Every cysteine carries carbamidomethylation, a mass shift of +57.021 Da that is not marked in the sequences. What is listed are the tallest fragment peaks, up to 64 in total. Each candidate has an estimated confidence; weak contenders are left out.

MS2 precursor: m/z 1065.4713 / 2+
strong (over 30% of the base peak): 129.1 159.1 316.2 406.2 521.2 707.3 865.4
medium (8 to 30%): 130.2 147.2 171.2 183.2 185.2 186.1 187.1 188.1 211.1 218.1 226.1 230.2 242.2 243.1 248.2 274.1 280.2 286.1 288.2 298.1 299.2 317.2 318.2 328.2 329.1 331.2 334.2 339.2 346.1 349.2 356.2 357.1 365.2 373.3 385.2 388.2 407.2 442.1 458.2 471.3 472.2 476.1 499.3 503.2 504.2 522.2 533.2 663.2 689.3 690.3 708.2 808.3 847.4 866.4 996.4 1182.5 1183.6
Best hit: LGQGCFGEVWMGTWN(deam)GTTK
Confidence: very strong, 98%
Calculated mass: 2128.9346 Da
Mass error: -3.1 ppm
Protein: Tyrosine-protein kinase Yes (YES1, P07947)
Protein positions: 283-301
Species: Homo sapiens
Measured neutral mass: 2128.928 Da
Peak labels:
y(1)-18: 129.1
y(1): 147.2
W immonium: 159.1
b(2): 171.2
y(2): 248.2
b(3): 299.2
a(4): 328.2
b(4)-17: 339.2
y(3): 349.2
b(4): 356.2
y(4)-18: 388.2
y(4): 406.2
y(4) isotope: 407.2
y(5)-18: 503.2
y(5): 521.2
y(5) isotope: 522.2
b(6): 663.2
y(6)-18: 689.3
y(6): 707.3
y(6) isotope: 708.2
y(7): 808.3
y(8)-18: 847.4
y(8): 865.4
y(8) isotope: 866.4
y(9): 996.4
y(10): 1182.5
y(10) isotope: 1183.6

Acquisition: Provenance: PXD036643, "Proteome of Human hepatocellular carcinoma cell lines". The specimen is from Homo sapiens. Digestion protease: trypsin. Measured on Q Exactive HF (HCD). Fragment masses are of low resolution, good to about 0.5 m/z.